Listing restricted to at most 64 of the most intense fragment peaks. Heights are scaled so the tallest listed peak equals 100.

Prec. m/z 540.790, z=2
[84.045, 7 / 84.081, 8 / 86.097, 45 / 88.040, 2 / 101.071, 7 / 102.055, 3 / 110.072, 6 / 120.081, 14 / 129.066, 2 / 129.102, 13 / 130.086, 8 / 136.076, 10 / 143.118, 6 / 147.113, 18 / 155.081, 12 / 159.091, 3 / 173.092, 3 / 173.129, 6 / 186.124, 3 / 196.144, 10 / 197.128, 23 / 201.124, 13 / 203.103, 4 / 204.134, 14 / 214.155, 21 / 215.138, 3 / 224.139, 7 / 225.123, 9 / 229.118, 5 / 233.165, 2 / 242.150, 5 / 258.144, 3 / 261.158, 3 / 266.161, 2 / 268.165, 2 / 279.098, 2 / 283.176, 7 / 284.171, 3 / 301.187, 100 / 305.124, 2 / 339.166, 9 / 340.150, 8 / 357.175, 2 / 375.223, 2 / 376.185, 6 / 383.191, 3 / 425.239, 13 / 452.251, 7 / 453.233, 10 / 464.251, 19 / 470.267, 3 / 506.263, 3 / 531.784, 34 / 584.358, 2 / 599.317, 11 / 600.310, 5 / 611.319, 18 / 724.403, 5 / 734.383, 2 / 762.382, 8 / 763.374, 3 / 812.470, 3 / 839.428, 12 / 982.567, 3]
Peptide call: QLDIFYPGK - 0.99
Formula: C52H77N11O14 | Backbone bonds with an ion: 7 of 8 | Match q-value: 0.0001 | Order not shown by the fragments: Q1-L2
Matched peaks: 301.187 = y3, 86.097 = immonium L/I, 531.784 = parent-H2O(2+), 214.155 = a2, 464.251 = y4, 611.319 = y5, 147.113 = y1, 120.081 = immonium F, 204.134 = y2, 129.102 = y1-H2O, 201.124 = int. LD-CO, 839.428 = y7, 155.081 = int. PG, 599.317 = b5-H2O, 453.233 = b4-NH3, 136.076 = immonium Y, 339.166 = b3-H2O, 225.123 = b2-NH3, 130.086 = y1-NH3, 340.150 = b3-NH3, 762.382 = b6-H2O, 84.081 = immonium K-NH3, 84.045 = immonium Q-NH3, 101.071 = a1, 224.139 = b2-H2O, 452.251 = b4-H2O, 283.176 = y3-H2O, 376.185 = int. DIF, 229.118 = int. LD, 724.403 = y6, 242.150 = b2, 186.124 = y2-H2O, 261.158 = int. IF, 357.175 = b3, 233.165 = int. IF-CO, 88.040 = immonium D

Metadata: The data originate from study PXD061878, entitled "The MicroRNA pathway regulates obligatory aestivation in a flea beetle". The sample under study is from Psylliodes chrysocephalus. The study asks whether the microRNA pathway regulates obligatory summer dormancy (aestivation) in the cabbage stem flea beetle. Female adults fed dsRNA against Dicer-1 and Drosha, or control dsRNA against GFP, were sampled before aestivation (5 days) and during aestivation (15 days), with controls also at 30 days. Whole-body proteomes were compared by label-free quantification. The sample: material: whole body, adult females (pool of 4). The digest was prepared with trypsin. Measured on Q Exactive (HCD).